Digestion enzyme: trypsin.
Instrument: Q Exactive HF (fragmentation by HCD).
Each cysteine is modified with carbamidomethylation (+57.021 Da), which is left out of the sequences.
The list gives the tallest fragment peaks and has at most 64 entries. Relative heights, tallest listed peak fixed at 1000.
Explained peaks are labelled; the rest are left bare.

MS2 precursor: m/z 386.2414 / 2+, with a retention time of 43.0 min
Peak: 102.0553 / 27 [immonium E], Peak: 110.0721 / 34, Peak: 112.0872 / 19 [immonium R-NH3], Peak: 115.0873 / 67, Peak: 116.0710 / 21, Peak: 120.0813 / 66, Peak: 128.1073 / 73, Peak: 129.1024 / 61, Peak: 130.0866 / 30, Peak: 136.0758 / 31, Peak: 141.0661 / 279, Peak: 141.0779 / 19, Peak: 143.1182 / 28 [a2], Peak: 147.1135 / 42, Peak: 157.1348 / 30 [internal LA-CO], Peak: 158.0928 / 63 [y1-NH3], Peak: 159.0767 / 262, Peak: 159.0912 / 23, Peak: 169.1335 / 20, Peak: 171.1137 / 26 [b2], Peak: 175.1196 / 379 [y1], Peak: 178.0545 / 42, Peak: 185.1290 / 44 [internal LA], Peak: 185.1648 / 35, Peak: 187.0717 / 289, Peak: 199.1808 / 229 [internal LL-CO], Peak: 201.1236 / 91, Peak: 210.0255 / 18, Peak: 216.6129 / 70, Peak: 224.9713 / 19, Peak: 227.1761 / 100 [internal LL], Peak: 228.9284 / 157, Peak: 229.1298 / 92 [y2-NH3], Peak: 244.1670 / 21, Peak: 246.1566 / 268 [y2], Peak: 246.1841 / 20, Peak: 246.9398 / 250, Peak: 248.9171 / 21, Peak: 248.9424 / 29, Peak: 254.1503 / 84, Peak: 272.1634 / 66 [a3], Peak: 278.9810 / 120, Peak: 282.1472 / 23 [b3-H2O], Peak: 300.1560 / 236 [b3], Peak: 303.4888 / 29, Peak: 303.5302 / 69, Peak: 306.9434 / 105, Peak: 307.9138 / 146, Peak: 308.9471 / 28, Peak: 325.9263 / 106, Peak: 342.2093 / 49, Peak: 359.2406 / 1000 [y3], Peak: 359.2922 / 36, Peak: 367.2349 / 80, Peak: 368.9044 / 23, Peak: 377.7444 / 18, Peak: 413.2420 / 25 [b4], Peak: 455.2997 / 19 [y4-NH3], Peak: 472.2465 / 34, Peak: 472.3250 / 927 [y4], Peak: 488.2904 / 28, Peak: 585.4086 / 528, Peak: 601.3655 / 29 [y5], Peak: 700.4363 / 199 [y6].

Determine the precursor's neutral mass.
770.468 Da, found by subtracting 1.00728 from the m/z and multiplying the difference by 2.

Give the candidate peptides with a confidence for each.
AVELLAR
ID confidence: high, 98%

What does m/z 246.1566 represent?
The ion observed at m/z 246.1566 is y2. It represents the last 2 residues (AR), charge 1+.

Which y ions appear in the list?
y1, y2, y3, y4, y5 and y6.

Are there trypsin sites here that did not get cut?
No missed sites.